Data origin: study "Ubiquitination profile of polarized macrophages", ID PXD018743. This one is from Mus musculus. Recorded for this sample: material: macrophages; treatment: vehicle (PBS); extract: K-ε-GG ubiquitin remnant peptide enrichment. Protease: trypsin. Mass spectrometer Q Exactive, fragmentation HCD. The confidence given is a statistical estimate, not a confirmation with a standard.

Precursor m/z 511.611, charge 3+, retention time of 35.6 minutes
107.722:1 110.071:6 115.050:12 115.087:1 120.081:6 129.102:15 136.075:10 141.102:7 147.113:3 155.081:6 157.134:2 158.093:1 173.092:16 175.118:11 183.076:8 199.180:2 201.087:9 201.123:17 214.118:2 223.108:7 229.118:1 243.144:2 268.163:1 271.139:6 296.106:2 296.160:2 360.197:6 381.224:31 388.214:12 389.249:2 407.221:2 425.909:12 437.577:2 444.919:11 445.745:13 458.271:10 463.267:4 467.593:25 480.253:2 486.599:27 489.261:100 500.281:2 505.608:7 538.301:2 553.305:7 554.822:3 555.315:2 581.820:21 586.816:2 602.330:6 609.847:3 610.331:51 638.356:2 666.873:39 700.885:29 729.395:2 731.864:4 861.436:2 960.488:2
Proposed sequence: EALK(gg)SEFRPVSR 0.99
Modified residues: a diglycine remnant of ubiquitin on K4
Molecular formula: C66H109N21O21
Theoretical neutral mass: 1531.8107 Da
Share of listed intensity explained: 54%
Bonds covered: 7 of 11
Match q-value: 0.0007
From protein: FYVE, RhoGEF and PH domain-containing protein 2 (Fgd2, Q8BY35)
Position in protein: 58-69
Residues the ladder does not order: E1-A2, F7-R8, P9-S11
What each peak is: 175.118 y1 +R, 458.271 y4 +PVS, 381.224 y6++ +FR, 445.745 y7++ +E, 489.261 y8++ +S, 610.331 y9++ +K(gg), 407.221 y9+++, 666.873 y10++ +L, 444.919 y10+++, 201.087 b2 +EA, 158.093 y1-NH3, 960.488 y8-NH3, 480.253 y8-H2O++, 183.076 b2-H2O, 296.160 b3-H2O, 538.301 b4-H2O, 173.092 a2, 505.608 precursor-H2O+++, 120.081 imm. F